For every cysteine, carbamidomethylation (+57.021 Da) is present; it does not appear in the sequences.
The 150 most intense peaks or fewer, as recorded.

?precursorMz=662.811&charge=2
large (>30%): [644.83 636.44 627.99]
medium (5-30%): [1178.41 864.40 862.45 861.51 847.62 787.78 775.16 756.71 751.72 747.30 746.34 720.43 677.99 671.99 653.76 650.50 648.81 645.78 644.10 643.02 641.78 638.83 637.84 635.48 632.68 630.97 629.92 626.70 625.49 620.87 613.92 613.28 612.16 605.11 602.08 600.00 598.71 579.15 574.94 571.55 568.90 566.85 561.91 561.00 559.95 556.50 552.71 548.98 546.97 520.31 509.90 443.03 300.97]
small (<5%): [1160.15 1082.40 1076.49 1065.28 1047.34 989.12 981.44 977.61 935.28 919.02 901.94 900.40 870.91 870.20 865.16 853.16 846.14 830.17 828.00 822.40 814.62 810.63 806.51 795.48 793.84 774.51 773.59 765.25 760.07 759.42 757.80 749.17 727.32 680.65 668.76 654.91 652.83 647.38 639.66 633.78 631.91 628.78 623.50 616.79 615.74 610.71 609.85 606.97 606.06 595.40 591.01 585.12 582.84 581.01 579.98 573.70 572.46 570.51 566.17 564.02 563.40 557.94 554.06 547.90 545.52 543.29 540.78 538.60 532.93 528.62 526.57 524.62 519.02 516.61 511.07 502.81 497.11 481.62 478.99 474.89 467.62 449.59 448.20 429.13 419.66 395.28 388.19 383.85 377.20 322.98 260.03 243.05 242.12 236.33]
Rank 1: YGDQDPNFQIK, 0.90
PTMs: none | Formula: C59H85N15O20 | Cleavages seen: 4 of 10 | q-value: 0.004 | From protein: Hexamerin (PMACD_LOCUS13818, A0A821WR65) | Protein positions: 450-460 | Neutral mass: 1323.607 Da | Order taken from the database: Y1-Q4, P6-F8, Q9-I10
Marked peaks:
y3 388.19
b5 579.15
b5+i 579.98
p-H2O^2 653.76
y6 746.34
y6+i 747.30
y7 861.51
b10 1178.41

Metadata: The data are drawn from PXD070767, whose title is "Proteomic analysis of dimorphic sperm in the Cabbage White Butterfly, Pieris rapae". Sampled organism(s): Pieris rapae rapae. Sperm from ejaculatory duct separated by panning in PBS with protease inhibitor, pelleted; tryptic peptides on 50 cm PepMap C18, 240 min gradient, Orbitrap Fusion Lumos DDA positive mode, CID MS2; label-free quantification in Proteome Discoverer 2.4. Sample details: health: wild-caught adult male. Digestion enzyme: trypsin. Which instrument and fragmentation? Orbitrap Fusion Lumos and CID. MS2 resolution: low (0.5 m/z tolerance).